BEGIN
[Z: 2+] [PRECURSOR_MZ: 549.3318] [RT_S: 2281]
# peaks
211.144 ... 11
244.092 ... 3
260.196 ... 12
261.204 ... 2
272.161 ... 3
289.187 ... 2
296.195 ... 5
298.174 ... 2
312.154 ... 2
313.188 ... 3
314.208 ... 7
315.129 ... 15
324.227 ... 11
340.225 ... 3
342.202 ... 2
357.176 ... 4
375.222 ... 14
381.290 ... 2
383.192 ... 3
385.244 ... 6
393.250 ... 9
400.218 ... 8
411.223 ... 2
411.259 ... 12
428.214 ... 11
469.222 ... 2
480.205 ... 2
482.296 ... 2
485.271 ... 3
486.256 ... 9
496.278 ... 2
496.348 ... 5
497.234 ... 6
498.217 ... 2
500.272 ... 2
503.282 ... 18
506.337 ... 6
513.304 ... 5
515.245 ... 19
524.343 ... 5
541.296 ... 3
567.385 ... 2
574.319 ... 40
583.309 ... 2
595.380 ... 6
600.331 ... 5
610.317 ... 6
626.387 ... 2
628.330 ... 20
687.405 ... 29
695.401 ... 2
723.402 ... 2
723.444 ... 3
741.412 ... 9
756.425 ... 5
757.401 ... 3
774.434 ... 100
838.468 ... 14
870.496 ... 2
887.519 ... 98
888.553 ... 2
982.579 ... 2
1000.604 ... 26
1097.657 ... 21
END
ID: PLISLAQDIK
Confidence: secure, 99%
Formula: C50H88N12O15 | Calculated monoisotopic mass: 1096.6492 Da | Precursor error: -0.1 ppm | Intensity explained: 82% | Cleavages seen: 8 of 9 | Protein: Ribosomal protein L11 methyltransferase (prmA, Q9A838) | Precursor neutral mass: 1096.649 Da
Assignments:
b_2: 211.144
int. QD: 244.092
y_2: 260.196
int. SLA: 272.161
int. LIS-H2O: 296.195
int. LAQ: 313.188
int. LIS: 314.208
int. AQD: 315.129
b_3: 324.227
int. QDI: 357.176
y_3: 375.222
int. ISLA: 385.244
b_4-H2O: 393.250
int. SLAQ: 400.218
b_4: 411.259
int. LAQD: 428.214
y_4-H2O: 485.271
y_4-NH3: 486.256
a_5: 496.348
y_4: 503.282
b_5-H2O: 506.337
b_5: 524.343
a_6: 567.385
y_5: 574.319
b_6: 595.380
y_6: 687.405
b_7: 723.444
y_7-H2O: 756.425
y_7-NH3: 757.401
y_7: 774.434
b_8: 838.468
y_8-NH3: 870.496
y_8: 887.519
y_9: 1000.604
parent: 1097.657

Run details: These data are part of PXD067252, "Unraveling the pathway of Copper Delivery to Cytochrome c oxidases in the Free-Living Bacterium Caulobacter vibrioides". The material is from Caulobacter vibrioides NA1000. Sample details: strain: NA1000; material: whole cells. Digest: trypsin. The data come from timsTOF Pro.